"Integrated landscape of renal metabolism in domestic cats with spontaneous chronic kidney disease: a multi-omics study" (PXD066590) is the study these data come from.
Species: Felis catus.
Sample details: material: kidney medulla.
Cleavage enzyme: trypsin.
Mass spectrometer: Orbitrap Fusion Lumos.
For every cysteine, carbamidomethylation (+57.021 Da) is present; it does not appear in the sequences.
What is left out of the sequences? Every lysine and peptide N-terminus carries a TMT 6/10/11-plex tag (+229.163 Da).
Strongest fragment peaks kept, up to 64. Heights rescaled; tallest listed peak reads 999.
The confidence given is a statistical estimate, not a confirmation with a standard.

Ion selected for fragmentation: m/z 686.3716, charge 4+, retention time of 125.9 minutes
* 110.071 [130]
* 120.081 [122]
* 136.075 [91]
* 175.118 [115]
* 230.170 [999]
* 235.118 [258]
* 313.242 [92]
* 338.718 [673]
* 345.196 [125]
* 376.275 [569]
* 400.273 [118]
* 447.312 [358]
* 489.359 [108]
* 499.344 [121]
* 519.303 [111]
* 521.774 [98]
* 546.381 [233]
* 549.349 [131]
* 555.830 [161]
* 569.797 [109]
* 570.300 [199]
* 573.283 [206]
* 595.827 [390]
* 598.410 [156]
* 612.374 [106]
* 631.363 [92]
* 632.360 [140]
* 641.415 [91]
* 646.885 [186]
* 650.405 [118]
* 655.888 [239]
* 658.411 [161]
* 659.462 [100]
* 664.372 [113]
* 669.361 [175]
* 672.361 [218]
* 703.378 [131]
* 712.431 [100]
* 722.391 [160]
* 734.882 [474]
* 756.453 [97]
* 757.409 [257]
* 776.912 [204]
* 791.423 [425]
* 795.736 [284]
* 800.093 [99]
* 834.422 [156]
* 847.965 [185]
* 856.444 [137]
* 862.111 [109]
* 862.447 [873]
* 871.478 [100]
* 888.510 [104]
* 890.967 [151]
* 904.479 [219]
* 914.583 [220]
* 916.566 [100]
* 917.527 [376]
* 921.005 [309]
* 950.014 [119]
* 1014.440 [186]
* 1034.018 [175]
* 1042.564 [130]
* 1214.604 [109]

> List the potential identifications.
DLKMEDFMLLCPDGSRK
Assignment confidence: confident

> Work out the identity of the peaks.
120.081 [Imm-F]; 230.170 [intact tag]; 338.718 [y4²⁺]; 345.196 [b1]; 376.275 [y1]; 595.827 [b6²⁺]; 669.361 [b7²⁺]; 703.378 [y10²⁺]; 734.882 [b8²⁺]; 776.912 [y11²⁺]; 791.423 [b9²⁺]; 800.093 [y16³⁺]; 834.422 [y12²⁺]; 847.965 [b10²⁺]; 871.478 [y6-NH3]; 888.510 [y6]; 1034.018 [b13²⁺]

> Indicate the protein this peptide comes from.
Serotransferrin (TF, A0ABI7XZV6), residues 582 to 598.